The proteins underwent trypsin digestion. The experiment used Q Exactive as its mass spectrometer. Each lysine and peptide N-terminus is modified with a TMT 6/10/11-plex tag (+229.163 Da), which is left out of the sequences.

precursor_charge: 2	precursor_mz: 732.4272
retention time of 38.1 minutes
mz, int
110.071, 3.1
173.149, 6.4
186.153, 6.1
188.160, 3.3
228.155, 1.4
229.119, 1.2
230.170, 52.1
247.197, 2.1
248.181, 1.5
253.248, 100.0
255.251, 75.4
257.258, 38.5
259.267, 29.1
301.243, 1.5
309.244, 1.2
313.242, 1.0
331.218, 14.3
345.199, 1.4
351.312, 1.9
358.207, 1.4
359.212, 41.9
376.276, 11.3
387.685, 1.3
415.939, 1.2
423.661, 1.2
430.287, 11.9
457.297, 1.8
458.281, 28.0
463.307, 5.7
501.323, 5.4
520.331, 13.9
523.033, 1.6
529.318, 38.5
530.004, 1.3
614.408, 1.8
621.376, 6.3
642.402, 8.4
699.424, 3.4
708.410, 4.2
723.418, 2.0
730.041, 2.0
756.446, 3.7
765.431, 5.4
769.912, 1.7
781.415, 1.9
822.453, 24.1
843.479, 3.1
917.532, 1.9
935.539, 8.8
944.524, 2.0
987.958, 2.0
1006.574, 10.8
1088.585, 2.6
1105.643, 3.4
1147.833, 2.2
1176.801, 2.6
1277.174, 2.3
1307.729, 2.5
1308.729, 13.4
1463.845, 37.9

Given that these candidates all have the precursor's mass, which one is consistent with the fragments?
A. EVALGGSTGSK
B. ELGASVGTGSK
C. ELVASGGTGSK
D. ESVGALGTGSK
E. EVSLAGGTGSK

A = EVALGGSTGSK. b and y ion matches: 19 for A, 11 for B, 11 for C, 9 for D and 11 for E.

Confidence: 99%
Identified fragments: y_1 at 376.276, y_2 at 463.307, y_3 at 520.331, y_4 at 621.376, y_5 at 708.410, y_6 at 765.431, y_7 at 822.453, y_8 at 935.539, y_9 at 1006.574, y_10 at 1105.643, b_1 at 359.212, b_2 at 458.281, b_3 at 529.318, b_4 at 642.402, b_5 at 699.424, b_6 at 756.446, b_7 at 843.479, b_8 at 944.524, b_10 at 1088.585, y_8-H2O at 917.532, a_1 at 331.218, a_2 at 430.287, a_3 at 501.323, a_4 at 614.408, precursor-H2O^2 at 723.418, precursor at 1463.845, tag ion at 230.170